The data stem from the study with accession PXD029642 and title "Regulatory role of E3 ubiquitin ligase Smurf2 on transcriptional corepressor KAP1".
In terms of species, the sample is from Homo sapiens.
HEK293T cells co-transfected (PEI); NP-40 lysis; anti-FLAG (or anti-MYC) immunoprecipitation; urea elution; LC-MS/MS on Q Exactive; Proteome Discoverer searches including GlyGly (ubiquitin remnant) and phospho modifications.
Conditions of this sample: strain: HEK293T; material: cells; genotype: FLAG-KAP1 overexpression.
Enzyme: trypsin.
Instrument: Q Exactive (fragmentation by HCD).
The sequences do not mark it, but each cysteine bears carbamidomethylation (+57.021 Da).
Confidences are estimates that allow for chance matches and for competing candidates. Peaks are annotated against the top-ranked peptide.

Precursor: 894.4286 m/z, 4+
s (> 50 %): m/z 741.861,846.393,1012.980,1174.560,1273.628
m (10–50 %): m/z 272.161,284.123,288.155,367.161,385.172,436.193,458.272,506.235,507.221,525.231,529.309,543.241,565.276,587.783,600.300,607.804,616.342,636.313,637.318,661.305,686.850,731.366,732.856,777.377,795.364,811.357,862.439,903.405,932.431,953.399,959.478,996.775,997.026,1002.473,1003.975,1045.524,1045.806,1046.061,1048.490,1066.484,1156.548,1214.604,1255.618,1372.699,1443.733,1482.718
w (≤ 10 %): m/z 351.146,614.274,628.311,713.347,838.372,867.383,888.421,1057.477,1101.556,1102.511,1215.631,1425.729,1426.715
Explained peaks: nothing assigned
Best hit: no peptide assigned